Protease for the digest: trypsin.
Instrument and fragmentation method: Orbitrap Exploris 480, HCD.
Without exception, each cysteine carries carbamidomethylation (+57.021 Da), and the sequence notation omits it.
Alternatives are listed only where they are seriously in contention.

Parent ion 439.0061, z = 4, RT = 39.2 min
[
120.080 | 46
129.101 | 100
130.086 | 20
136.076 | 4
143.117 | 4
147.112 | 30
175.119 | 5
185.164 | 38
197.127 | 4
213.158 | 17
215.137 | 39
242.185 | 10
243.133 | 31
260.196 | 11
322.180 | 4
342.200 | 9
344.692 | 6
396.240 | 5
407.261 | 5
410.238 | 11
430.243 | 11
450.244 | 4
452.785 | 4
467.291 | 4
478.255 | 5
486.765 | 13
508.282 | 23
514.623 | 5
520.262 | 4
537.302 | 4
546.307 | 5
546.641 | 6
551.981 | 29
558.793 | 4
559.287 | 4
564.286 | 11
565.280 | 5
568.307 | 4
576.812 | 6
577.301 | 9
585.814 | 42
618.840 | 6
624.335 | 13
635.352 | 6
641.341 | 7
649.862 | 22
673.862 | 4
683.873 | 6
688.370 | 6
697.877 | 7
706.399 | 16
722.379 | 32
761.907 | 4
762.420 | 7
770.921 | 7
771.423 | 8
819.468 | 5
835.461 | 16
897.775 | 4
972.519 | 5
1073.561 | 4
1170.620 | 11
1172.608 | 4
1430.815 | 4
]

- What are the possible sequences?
  VLEIKPTHLSNNFLK - confident, 99%

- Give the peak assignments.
  147.112 (y1), 260.196 (y2), 407.261 (y3), 635.352 (y5), 722.379 (y6), 835.461 (y7), 972.519 (y8), 486.765 (y8++), 1073.561 (y9), 1170.620 (y10), 585.814 (y10++), 649.862 (y11++), 706.399 (y12++), 770.921 (y13++), 551.981 (y14+++), 213.158 (b2), 342.200 (b3), 129.101 (y1-H2O), 130.086 (y1-NH3), 242.185 (y2-H2O), 478.255 (y8-NH3++), 576.812 (y10-H2O++), 577.301 (y10-NH3++), 641.341 (y11-NH3++), 762.420 (y13-NH3++), 185.164 (a2), 215.137 (LE-CO internal), 243.133 (LE internal), 120.080 (F immonium), 771.423 (y13++ isotope)